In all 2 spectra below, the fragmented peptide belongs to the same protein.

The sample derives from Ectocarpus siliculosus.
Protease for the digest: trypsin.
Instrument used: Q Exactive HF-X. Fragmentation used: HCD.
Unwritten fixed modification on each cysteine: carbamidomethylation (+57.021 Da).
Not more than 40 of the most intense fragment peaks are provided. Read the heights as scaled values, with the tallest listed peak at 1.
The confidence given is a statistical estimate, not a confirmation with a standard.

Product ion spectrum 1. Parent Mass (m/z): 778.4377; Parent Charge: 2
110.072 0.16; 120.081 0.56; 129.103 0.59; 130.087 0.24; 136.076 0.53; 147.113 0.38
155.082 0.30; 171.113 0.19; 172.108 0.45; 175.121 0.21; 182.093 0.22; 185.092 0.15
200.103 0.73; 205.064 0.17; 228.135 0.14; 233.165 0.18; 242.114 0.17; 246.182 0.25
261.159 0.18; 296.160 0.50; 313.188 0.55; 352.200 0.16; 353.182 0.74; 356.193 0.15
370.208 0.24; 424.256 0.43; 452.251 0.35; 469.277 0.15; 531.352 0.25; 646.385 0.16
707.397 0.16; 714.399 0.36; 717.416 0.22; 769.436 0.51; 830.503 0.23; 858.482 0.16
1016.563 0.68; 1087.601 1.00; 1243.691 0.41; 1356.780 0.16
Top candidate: QALGVAGELADTAIVK
Confidence in the match: 99%
Other possibilities: none
Interpreted peaks: {"147.113": "y1+ +K", "246.182": "y2+ +V", "531.352": "y5+ +TAI", "717.416": "y7+ +AD", "830.503": "y8+ +L", "1016.563": "y10+ +GE", "1087.601": "y11+ +A", "1243.691": "y13+ +GV", "1356.780": "y14+ +L", "200.103": "b2+ +QA", "313.188": "b3+ +L", "370.208": "b4+ +G", "469.277": "b5+ +V", "129.103": "y1-H2O+", "130.087": "y1-NH3+", "182.093": "b2-H2O+", "296.160": "b3-NH3+", "352.200": "b4-H2O+", "353.182": "b4-NH3+", "452.251": "b5-NH3+", "172.108": "a2+", "769.436": "p-H2O++", "171.113": "internal-LG", "228.135": "internal-GVA"}

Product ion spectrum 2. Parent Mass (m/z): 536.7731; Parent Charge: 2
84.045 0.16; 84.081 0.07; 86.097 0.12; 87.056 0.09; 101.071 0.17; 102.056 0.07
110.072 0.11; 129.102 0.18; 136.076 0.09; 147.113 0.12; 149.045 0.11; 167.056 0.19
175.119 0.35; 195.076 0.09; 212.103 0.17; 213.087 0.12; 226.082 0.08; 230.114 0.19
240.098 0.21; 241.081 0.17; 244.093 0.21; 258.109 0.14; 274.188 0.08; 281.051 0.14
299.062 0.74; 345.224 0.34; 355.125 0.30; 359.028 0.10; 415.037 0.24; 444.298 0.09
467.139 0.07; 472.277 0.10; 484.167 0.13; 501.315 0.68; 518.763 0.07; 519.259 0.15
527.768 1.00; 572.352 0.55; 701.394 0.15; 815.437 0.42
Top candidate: QENEAGVAVR
Confidence in the match: 99%
Other possibilities: none
Interpreted peaks: {"175.119": "y1+ +R", "274.188": "y2+ +V", "345.224": "y3+ +A", "444.298": "y4+ +V", "501.315": "y5+ +G", "572.352": "y6+ +A", "701.394": "y7+ +E", "815.437": "y8+ +N", "258.109": "b2+ +QE", "240.098": "b2-H2O+", "241.081": "b2-NH3+", "355.125": "b3-NH3+", "484.167": "b4-NH3+", "101.071": "a1+", "230.114": "a2+", "527.768": "p-H2O++", "226.082": "internal-EN-H2O", "244.093": "internal-EN", "84.045": "immonium E-H2O", "87.056": "immonium N", "102.056": "immonium E"}

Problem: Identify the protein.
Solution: Uncharacterized protein (Esi_0474_0004, D7G2F4).

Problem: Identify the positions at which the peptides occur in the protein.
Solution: QENEAGVAVR (60-69), QALGVAGELADTAIVK (145-160).

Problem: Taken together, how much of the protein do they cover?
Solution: 26 of 187 residues (14%).